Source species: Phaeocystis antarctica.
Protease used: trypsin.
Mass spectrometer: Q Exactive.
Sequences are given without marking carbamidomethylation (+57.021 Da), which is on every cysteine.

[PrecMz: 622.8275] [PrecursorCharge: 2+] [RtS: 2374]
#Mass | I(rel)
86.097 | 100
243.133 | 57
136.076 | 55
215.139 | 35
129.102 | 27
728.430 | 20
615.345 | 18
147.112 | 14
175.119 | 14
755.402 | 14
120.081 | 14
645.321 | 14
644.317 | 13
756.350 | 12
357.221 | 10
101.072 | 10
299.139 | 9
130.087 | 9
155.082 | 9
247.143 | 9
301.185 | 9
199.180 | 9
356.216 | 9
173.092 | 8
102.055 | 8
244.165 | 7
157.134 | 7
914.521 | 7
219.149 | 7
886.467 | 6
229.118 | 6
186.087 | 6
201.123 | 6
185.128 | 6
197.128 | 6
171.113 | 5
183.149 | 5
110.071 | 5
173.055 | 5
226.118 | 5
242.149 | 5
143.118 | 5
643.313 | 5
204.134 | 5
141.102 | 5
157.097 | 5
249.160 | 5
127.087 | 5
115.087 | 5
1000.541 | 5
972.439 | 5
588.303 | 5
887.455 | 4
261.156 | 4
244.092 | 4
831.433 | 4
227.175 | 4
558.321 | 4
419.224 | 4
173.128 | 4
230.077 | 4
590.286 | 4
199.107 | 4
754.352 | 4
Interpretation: DGGTSVIGGSLGPK (confidence 99%)
Mods: none | Elemental formula: C52H89N15O20 | Monoisotopic mass: 1243.6408 Da | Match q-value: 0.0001 | Source protein: Uncharacterized protein (PANT1444_LOCUS16480, A0A7S0F2U2) | Protein positions: 130-143 | Protein's organism: Phaeocystis antarctica | Precursor neutral mass: 1243.640 Da
Peaks accounted for: immonium L/I at 86.097, y1-H2O at 129.102, y1-NH3 at 130.087, y1 at 147.112, b2 at 173.055, b3 at 230.077, y2 at 244.165, y3 at 301.185, y6 at 558.321, y7 at 615.345, y8 at 728.430, y10 at 914.521